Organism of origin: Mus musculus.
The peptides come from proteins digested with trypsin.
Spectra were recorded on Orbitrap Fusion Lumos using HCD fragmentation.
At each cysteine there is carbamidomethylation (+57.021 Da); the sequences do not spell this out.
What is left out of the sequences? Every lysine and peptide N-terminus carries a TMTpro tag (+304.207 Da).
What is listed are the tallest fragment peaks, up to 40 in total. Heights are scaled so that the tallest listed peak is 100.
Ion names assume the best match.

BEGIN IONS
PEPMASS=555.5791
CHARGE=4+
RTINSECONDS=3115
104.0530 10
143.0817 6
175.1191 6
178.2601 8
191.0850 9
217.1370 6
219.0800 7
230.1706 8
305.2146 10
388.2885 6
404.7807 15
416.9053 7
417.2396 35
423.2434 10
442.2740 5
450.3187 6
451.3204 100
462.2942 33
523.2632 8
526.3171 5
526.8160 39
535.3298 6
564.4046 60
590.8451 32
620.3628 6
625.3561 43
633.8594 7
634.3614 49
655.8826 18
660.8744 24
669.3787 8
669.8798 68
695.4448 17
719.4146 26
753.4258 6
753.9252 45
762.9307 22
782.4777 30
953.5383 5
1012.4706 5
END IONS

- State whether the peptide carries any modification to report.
  Negative.

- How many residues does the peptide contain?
  Its length is 12 residues.

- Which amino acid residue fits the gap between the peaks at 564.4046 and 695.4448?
  Observed 131.0402, residue mass 131.0405, matched to methionine (M).

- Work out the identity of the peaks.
  104.05 -> imm(M) | 191.09 -> int(SM-CO) | 219.08 -> int(SM) | 305.21 -> cleaved tag | 404.78 -> b2 2+ | 451.32 -> y1 | 462.29 -> b3 2+ | 526.82 -> b4 2+ | 564.40 -> y2 | 590.85 -> b5 2+ | 625.36 -> b6-H2O 2+ | 634.36 -> b6 2+ | 660.87 -> b7-H2O 2+ | 669.88 -> b7 2+ | 695.44 -> y3 | 719.41 -> b8 2+ | 753.93 -> b9-H2O 2+ | 762.93 -> b9 2+ | 782.48 -> y4

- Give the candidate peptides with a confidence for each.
  AKDEQSAVSMLK - high

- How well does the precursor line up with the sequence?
  +2.7 ppm, based on a calculated m/z of 555.5776.